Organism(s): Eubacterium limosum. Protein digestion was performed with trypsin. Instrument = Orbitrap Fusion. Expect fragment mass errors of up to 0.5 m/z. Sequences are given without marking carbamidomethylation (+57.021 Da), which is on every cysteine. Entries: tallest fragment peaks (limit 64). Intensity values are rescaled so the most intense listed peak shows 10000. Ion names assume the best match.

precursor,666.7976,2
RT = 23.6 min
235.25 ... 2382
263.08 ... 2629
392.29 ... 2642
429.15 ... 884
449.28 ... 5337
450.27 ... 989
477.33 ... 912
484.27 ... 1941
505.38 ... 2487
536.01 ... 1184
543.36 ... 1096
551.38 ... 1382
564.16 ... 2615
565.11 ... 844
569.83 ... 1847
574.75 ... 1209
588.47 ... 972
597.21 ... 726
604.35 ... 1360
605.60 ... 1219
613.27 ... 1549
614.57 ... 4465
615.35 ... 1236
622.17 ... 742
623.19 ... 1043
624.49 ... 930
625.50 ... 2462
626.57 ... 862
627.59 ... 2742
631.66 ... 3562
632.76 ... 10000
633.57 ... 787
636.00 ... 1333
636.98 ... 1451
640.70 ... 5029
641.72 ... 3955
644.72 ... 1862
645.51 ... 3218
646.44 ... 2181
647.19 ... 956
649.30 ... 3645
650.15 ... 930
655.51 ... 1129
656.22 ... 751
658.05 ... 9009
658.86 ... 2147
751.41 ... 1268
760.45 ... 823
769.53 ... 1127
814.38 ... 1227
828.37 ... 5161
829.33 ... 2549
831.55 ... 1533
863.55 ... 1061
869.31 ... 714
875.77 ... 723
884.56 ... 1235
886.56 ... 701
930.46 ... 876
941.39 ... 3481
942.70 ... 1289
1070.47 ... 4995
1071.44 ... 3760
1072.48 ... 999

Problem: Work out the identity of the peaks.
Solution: 235.25 [a2], 263.08 [b2], 392.29 [y3 or b3], 449.28 [y4], 450.27 [y4 13C], 477.33 [a4], 505.38 [b4], 536.01 [y9^2+], 564.16 [y5], 565.11 [y5 13C], 658.05 [precursor-H2O^2+], 751.41 [b6-H2O], 769.53 [b6], 828.37 [y7], 829.33 [y7 13C], 884.56 [b7], 941.39 [y8], 1070.47 [y9], 1071.44 [y9 13C]

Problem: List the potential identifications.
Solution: YVELYTDGGCR 99%

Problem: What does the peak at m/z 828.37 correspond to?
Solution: m/z 828.37 = y7; the last 7 residues (YTDGGCR), charge 1+.

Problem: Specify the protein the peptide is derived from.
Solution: ribonuclease H (PTZ04_20035, A0ABT5UW17), residues 3 to 13 (shared; other genes: 2).

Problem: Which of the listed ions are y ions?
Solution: y4, y5, y7, y8 and y9.